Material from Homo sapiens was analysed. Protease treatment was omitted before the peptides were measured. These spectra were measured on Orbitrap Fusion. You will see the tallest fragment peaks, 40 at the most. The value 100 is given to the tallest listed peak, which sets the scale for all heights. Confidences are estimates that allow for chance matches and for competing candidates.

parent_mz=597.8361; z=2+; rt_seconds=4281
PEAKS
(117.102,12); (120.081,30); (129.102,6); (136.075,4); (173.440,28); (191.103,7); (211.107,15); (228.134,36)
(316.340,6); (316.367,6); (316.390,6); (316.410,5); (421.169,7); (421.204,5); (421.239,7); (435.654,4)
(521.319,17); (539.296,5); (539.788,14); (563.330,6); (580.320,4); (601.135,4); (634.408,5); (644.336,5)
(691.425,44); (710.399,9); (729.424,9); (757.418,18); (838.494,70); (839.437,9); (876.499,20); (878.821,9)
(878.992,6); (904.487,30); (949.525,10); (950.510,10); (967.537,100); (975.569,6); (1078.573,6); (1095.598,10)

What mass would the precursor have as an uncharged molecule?
Multiplying (m/z − 1.00728) by 2 gives a neutral mass of 1193.658 Da.

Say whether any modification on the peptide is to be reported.
No, nothing to report.

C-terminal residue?
Lysine, i.e. K.

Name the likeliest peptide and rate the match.
VQEFGLARFK
Match confidence: confident

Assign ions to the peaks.
967.537 (y8); 838.494 (y7); 691.425 (y6); 228.134 (b2); 120.081 (F immonium); 521.319 (y4); 211.107 (b2-NH3); 539.788 (y9-NH3(2+)); 950.510 (y8-NH3); 949.525 (y8-H2O); 1095.598 (y9); 1078.573 (y9-NH3); 129.102 (y1-H2O); 634.408 (y5); 539.296 (y9-H2O(2+))